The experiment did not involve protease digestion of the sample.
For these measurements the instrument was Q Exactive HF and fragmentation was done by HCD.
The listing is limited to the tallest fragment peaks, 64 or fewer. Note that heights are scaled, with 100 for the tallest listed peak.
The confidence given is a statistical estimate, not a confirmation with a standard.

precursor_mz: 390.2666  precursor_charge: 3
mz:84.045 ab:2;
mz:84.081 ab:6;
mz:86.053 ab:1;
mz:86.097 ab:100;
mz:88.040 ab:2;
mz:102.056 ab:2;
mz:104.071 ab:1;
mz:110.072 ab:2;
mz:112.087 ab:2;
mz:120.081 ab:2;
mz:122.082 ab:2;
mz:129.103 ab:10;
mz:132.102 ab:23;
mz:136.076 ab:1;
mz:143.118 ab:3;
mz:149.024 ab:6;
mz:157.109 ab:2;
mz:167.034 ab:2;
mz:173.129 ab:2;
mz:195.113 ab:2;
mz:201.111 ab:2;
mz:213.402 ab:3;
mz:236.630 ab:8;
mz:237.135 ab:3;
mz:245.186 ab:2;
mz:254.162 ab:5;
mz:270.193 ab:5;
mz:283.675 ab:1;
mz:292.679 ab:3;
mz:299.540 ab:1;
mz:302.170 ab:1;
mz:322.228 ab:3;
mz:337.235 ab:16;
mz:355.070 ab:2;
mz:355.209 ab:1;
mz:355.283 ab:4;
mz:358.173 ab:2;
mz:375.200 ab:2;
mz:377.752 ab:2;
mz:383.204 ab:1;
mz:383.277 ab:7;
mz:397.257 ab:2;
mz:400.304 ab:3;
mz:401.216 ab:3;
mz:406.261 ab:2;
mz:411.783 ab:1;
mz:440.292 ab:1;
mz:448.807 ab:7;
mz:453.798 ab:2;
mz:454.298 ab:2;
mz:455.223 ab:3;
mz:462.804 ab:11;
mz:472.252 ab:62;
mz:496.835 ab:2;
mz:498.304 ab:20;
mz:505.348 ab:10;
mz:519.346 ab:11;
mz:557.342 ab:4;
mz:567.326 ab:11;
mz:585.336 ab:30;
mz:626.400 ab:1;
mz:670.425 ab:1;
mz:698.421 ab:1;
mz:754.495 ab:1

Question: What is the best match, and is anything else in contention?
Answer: RLLKDKGLLL [0.99]

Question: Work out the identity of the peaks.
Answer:
| m/z | ion |
|---|---|
| 132.102 | y1+ |
| 245.186 | y2+ |
| 270.193 | b2+ |
| 383.277 | b3+ |
| 626.400 | b5+ |
| 754.495 | b6+ |
| 377.752 | b6++ |
| 406.261 | b7++ |
| 462.804 | b8++ |
| 519.346 | b9++ |
| 397.257 | b7-H2O++ |
| 453.798 | b8-H2O++ |
| 355.283 | a3+ |
| 84.081 | imm K-NH3 |
| 86.097 | imm L/I |
| 88.040 | imm D |
| 112.087 | imm R-NH3 |
| 454.298 | b8-H2O++ M+1 |

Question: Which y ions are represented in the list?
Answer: y1 and y2.

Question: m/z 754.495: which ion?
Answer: The ion b6+ gives the peak at m/z 754.495; it corresponds to the first 6 residues (RLLKDK), charge 1+.

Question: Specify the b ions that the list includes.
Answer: b2, b3, b5, b6, b7, b8 and b9.